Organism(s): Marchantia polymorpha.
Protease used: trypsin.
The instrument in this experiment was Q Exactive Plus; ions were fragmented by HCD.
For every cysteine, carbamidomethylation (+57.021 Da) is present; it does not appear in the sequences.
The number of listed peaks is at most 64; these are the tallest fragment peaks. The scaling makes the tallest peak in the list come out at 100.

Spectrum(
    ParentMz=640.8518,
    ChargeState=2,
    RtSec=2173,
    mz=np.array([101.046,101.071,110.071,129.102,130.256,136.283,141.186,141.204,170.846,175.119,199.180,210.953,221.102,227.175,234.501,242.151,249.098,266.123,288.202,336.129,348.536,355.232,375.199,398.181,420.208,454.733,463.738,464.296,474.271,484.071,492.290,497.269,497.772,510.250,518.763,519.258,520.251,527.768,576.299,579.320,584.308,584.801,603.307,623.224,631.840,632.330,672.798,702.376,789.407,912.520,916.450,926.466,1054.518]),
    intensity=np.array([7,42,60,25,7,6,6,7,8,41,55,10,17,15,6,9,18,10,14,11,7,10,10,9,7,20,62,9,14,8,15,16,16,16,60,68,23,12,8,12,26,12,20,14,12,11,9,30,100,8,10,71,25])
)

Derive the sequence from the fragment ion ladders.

Neutral precursor mass: 1279.689 Da, from m/z 640.8518 at charge 2+.

The y series is read from the C-terminus and starts from water plus a proton (19.018):
y1 175.119: +156.101 = R
y3 375.199: +200.080 = a gap, perhaps A + E
y4 474.271: +99.072 = V
y5 603.307: +129.036 = E
y6 702.376: +99.069 = V
y7 789.407: +87.031 = S
y8 926.466: +137.059 = H
y9 1054.518: +128.052 = Q
What remains between the final y ion and the whole peptide (MH+)? 226.18 = maybe L/I + L/I

b-ion series, N-terminus onward, starting at 1.007 (a proton):
b2 227.175: +226.168 = maybe L/I + L/I
b3 355.232: +128.057 = Q
b4 492.290: +137.058 = H
b5 579.320: +87.030 = S

These steps get as far as <gap 226.168>QHSVEV<gap 200.080>R, leaving the gaps open.

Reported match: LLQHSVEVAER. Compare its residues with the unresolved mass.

226.168: LL, 226.168 by calculation
200.080: AE, 200.080 by calculation
The whole peptide comes to 1279.688 Da, against 1279.689 measured.

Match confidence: 0.99
Peak identities: 101.071 -> imm Q; 110.071 -> imm H; 175.119 -> y1; 199.180 -> a2; 227.175 -> b2; 242.151 -> internal-LQ; 266.123 -> internal-QH; 355.232 -> b3; 375.199 -> y3; 454.733 -> y8-H2O++; 463.738 -> y8++; 464.296 -> a4; 474.271 -> y4; 492.290 -> b4; 518.763 -> y9-H2O++; 519.258 -> y9-NH3++; 527.768 -> y9++; 579.320 -> b5; 584.308 -> y10++; 603.307 -> y5; 631.840 -> prec-H2O++; 632.330 -> prec-NH3++; 702.376 -> y6; 789.407 -> y7; 926.466 -> y8; 1054.518 -> y9